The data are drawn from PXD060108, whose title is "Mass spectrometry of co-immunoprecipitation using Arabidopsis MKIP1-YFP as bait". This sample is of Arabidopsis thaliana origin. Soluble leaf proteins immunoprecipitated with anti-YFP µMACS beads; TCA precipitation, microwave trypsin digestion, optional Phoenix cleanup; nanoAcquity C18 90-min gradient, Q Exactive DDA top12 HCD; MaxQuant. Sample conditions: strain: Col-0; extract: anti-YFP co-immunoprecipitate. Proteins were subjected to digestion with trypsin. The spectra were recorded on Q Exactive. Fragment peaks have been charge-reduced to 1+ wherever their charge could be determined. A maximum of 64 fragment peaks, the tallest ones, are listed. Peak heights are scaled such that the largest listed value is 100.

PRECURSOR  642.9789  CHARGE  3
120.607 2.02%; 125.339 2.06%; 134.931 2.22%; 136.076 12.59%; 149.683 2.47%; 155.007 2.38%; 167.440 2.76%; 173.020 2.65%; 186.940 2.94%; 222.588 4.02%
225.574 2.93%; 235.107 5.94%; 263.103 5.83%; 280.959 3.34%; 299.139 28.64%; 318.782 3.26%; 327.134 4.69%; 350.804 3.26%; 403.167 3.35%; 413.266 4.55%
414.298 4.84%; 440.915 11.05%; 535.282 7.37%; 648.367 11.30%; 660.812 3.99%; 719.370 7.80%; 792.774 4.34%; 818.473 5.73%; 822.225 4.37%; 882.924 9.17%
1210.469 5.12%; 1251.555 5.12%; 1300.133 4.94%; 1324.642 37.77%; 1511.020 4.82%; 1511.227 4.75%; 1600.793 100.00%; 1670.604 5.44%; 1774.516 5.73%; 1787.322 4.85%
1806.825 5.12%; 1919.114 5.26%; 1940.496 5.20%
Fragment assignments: 1600.79 y15, 1324.64 y13, 299.14 a2, 136.08 imm Y, 648.37 y6, 719.37 y14 2+, 535.28 y5, 818.47 y8, 327.13 b2
Peptide candidates: {"YYYLPNASDAVISATTR, carrying a sodium ion in place of a proton (+21.982 Da) at an undetermined site": "low"}
Neutral mass: 1925.915 Da